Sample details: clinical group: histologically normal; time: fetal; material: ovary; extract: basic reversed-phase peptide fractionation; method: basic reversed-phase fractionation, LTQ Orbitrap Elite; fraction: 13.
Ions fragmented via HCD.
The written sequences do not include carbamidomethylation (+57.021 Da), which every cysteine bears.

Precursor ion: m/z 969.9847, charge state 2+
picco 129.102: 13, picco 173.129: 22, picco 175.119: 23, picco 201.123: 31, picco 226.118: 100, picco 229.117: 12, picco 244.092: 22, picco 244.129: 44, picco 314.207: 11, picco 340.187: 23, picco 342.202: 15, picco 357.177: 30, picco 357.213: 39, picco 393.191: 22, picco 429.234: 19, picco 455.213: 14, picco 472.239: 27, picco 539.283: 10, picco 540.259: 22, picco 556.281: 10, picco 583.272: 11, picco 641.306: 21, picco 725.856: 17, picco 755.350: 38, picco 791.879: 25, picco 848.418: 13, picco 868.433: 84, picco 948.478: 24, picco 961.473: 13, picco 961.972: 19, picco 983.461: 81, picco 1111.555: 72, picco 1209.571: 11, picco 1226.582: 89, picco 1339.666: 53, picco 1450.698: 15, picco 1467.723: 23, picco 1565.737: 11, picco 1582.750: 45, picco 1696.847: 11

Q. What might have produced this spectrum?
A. {"(carb)-SLLDQLDKDINTFSMR": "99%"}

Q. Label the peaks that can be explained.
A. 226.118 [b2-H2O], 1226.582 [y10], 868.433 [y7], 983.461 [y8], 1111.555 [y9], 1339.666 [y11], 1582.750 [y13], 244.129 [b2], 357.213 [b3], 755.350 [y6], 201.123 [int(LD-CO)], 357.177 [int(LDQ)], 472.239 [b4], 791.879 [y13^2], 1467.723 [y12], 175.119 [y1], 244.092 [int(DQ)], 393.191 [y3], 540.259 [y4], 641.306 [y5], 961.972 [precursor-NH3^2 13C], 725.856 [y12-NH3^2], 342.202 [int(LLD)], 1450.698 [y12-NH3], 848.418 [y14^2], 961.473 [precursor-NH3^2], 229.117 [int(LD)], 583.272 [b5-NH3], 1565.737 [y13-NH3], 556.281 [y9^2]